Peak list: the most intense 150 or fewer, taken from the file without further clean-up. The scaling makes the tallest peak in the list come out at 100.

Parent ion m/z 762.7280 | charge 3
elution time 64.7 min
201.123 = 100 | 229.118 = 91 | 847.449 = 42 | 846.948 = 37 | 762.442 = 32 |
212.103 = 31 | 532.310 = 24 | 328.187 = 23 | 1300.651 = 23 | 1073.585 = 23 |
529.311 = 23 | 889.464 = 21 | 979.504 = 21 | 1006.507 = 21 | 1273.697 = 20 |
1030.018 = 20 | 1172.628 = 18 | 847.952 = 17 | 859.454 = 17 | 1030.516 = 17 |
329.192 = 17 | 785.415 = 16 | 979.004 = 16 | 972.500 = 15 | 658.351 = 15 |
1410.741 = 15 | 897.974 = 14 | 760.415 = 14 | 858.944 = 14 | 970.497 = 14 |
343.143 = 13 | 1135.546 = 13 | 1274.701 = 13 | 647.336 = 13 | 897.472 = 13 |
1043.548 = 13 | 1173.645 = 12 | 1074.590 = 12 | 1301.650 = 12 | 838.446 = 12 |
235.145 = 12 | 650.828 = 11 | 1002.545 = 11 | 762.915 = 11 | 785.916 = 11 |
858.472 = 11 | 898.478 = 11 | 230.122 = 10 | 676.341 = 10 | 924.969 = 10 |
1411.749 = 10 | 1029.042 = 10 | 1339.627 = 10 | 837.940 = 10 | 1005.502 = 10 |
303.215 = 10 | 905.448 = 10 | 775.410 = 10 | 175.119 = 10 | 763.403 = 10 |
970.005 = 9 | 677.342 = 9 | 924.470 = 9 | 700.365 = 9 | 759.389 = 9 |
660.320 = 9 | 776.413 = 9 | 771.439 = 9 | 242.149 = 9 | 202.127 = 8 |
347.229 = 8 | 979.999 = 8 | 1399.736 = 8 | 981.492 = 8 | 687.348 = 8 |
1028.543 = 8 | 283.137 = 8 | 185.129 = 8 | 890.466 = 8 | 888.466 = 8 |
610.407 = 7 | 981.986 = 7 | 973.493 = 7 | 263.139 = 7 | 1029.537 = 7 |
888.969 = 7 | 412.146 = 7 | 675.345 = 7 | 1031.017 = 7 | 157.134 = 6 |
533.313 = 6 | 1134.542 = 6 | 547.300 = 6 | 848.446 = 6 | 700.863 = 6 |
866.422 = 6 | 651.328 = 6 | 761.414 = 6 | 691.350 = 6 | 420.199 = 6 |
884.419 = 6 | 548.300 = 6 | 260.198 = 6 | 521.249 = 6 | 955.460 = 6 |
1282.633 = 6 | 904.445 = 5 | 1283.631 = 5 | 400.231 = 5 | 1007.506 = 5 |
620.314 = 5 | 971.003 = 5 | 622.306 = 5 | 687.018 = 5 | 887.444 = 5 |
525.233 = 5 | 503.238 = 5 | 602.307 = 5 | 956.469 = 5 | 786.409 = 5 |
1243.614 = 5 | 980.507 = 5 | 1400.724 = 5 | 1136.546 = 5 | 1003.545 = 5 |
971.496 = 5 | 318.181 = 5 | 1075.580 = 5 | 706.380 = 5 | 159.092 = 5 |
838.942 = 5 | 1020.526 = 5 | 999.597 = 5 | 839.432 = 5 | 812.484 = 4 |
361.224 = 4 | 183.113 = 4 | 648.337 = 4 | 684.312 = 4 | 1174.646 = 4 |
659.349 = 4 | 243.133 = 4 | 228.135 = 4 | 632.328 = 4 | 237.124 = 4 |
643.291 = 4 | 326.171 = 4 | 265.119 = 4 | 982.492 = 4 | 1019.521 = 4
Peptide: AGVPNMFGLVGAEANSIEPEKR
Conf.: 90%
Other candidates: none found
Mods: none
Calculated mass: 2285.1474 Da
Precursor mass error: +6.4 ppm
Bonds covered: 16 of 21
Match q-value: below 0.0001
Peak identities: 175.119 y_1, 228.135 b_3, 303.215 y_2, 318.181 int(FGL), 343.143 int(PNM), 529.311 y_4, 650.828 y_12++, 651.328 y_12++ isotope, 658.351 y_5, 659.349 y_5 isotope, 660.320 int(PNMFGL), 687.018 y_19+++, 687.348 y_19+++ isotope, 691.350 y_13-H2O++, 700.365 y_13++, 700.863 y_13++ isotope, 771.439 y_6, 785.415 y_15++, 785.916 y_15++ isotope, 858.472 y_7, 858.944 y_16++, 859.454 a_9, 887.444 b_9, 924.470 y_17++, 924.969 y_17++ isotope, 972.500 y_8, 981.492 y_18++, 981.986 y_18++ isotope, 982.492 y_18++ 2nd isotope, 1030.018 y_19++, 1030.516 y_19++ isotope, 1031.017 y_19++ 2nd isotope, 1043.548 b_11, 1243.614 b_13, 1282.633 y_12-H2O, 1283.631 y_12-H2O isotope, 1300.651 y_12, 1301.650 y_12 isotope, 1399.736 y_13
Looks chimeric with: DLVYTPNAHTVAIELDGGASLK (3+), giving 229.118 b_2, 260.198 y_2, 328.187 b_3, 347.229 y_3, 532.310 y_6, 647.336 y_7, 889.464 y_9, 1002.545 y_10, 1073.585 y_11, 1273.697 y_13

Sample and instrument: This one is from Maribacter sp. MAR_2009_72. Conditions of this sample: strain: MAR_2009_72 (DSM 29384); material: cells; medium: HaHa_100V with 0.3 g/L casamino acids; treatment: galactose; dose: 2 g/L; time: harvest at OD600 0.25. The digestion used trypsin. MS2 spectra: HCD, acquired on Q Exactive HF.